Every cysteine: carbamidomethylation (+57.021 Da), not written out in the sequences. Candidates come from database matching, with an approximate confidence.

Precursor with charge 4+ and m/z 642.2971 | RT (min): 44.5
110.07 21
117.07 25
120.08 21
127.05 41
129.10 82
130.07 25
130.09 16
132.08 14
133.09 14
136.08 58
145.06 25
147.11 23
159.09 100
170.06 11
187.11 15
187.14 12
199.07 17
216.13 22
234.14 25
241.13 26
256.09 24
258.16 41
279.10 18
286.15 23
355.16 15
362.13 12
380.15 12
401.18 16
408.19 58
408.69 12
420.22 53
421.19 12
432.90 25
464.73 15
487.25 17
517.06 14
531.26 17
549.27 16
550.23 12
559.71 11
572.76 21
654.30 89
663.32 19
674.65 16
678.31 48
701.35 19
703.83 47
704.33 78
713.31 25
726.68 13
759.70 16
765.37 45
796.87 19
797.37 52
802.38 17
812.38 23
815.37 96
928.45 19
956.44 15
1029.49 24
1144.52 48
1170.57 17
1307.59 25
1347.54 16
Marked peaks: 110.07 immonium H, 117.07 a2+, 127.05 b2-H2O+, 129.10 y1-H2O+, 130.09 y1-NH3+, 136.08 immonium Y, 145.06 b2+, 147.11 y1+, 159.09 immonium W, 187.11 VS internal, 216.13 y2-H2O+, 234.14 y2+, 256.09 b3-H2O+, 258.16 VW-CO internal, 279.10 YD internal, 286.15 VW internal, 401.18 DVW internal, 408.19 y6++, 420.22 y3+, 464.73 y7++, 531.26 y4-H2O+, 549.27 y4+, 572.76 y9++, 654.30 y10++, 674.65 y16+++, 678.31 y5+, 703.83 y11++, 704.33 y11++ isotope, 726.68 y18+++, 796.87 y12++, 815.37 y6+, 928.45 y7+, 956.44 b10-H2O+, 1029.49 y8+, 1144.52 y9+, 1307.59 y10+
What it could be: {"GSEN[+0.9840]GVSKDVWVYDTLHEEWSK": "98%"}
PTMs: deamidation on N4; Molecular formula: C114H164N28O40; Monoisotopic mass: 2565.1660 Da; Precursor mass error: -2.6 ppm; Intensity explained: 71%; Backbone bonds with an ion: 15 of 21; Protein: Ectoderm-neural cortex protein 1 (ENC1, O14682); Protein's organism: Homo sapiens; Observed mass: 2565.159 Da; Residues the ladder does not order: G1-S2, E3-N4, G5-V6, S7-V10

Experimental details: The sample was obtained from Homo sapiens. The peptides come from proteins digested with trypsin. Note that fragmentation was by HCD.